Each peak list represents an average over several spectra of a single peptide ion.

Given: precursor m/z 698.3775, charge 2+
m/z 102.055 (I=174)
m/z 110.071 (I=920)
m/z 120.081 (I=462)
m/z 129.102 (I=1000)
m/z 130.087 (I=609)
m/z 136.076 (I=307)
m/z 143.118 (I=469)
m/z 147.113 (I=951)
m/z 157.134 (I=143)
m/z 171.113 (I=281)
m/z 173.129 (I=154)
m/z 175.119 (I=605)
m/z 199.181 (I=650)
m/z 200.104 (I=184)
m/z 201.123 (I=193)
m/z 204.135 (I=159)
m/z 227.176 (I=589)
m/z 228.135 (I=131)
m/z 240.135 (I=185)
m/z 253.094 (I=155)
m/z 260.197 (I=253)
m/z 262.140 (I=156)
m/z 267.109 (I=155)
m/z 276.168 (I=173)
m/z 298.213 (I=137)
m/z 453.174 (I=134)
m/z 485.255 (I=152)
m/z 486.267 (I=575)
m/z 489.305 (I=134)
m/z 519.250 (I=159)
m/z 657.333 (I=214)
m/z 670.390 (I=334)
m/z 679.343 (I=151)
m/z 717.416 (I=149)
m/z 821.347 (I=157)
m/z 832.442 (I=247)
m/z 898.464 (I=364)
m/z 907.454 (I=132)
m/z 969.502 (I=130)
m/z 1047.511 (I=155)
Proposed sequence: LLAEHN[Deamidated]LDASAIK [99%]
Mods: deamidation on N6
Elemental formula: C61H102N16O21
Explained intensity: 56%
Species: Escherichia coli
Labelled peaks:
  147.113 y1+
  260.197 y2+
  489.305 y5+
  717.416 y7+
  832.442 y8+
  969.502 y9+
  485.255 y9++
  227.176 b2+
  298.213 b3+
  679.343 b6+
  907.454 b8+
  129.102 y1-H2O+
  130.087 y1-NH3+
  1047.511 b10-H2O+
  199.181 a2+
  253.094 internal HN[Deamidated]
  267.109 internal EH
  453.174 internal AEHN[Deamidated]
  102.055 imm. E
  110.071 imm. H

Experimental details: Source organism: Escherichia coli. Fragmentation type: HCD.